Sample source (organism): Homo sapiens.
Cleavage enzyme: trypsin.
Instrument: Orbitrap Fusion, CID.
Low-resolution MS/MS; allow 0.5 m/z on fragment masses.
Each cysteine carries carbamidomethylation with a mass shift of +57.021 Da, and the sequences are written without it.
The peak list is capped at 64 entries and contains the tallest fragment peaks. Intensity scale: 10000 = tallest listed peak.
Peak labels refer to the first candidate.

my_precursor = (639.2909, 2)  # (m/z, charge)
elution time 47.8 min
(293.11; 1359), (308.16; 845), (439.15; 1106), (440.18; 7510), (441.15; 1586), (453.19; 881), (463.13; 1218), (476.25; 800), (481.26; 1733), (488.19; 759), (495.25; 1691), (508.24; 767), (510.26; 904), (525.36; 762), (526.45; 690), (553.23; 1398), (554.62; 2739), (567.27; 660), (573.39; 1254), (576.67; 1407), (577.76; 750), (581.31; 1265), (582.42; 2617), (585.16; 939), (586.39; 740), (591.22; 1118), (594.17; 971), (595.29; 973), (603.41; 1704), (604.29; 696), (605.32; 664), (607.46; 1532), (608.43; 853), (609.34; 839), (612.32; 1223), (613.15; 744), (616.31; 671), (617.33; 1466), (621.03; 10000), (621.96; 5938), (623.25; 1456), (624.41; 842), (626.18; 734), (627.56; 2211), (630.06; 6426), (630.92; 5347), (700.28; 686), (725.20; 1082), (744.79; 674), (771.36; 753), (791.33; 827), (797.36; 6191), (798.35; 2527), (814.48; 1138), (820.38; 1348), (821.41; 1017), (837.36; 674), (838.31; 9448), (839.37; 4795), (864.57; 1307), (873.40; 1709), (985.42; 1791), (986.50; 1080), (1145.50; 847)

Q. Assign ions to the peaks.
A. 293.11: y2 +CN; 440.18: y3 +F; 553.23: y4 +L; 700.28: y5 +F; 797.36: y6 +P; 481.26: b4; 725.20: b6 +PF; 838.31: b7 +L; 985.42: b8 +F; 1145.50: b9 +C; 463.13: b4-H2O; 820.38: b7-H2O; 453.19: a4; 630.06: prec-H2O++; 441.15: y3 isotope; 798.35: y6 isotope; 839.37: b7 isotope; 986.50: b8 isotope

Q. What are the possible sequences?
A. FTTMPFLFCN
Posterior probability: 99%

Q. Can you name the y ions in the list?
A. y2, y3, y4, y5 and y6.

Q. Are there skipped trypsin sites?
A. None present.

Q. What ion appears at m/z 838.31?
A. The m/z 838.31 peak is b7, meaning the first 7 residues (FTTMPFL), charge 1+.

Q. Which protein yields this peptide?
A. Collagen alpha-3(IV) chain (COL4A3, Q01955), residues 1497 to 1506.